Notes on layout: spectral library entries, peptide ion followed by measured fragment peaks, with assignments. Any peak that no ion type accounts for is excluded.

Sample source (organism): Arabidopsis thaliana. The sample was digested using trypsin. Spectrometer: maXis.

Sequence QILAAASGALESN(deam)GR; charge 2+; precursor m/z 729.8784
214.153 10 a2
242.149 15 b2
314.172 9 internal ALE
337.227 11 b3-H2O
338.209 26 b3-NH3
355.232 24 b3
409.244 21 b4-NH3
426.271 12 b4
434.195 13 y4
479.296 9 b5-H2O
480.281 19 b5-NH3
694.388 9 b8-H2O
747.363 9 y7
804.385 34 y8
891.416 83 y9
962.440 53 y10
1033.487 69 y11
1104.524 100 y12
1217.610 69 y13
Reliability: fairly high

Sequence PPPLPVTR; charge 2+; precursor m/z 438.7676
358.206 19 y3-NH3
405.248 11 b4
455.257 34 y4-NH3
472.284 62 y4
585.368 27 y5
665.404 15 y6-NH3
682.424 100 y6
779.479 15 y7
Reliability: high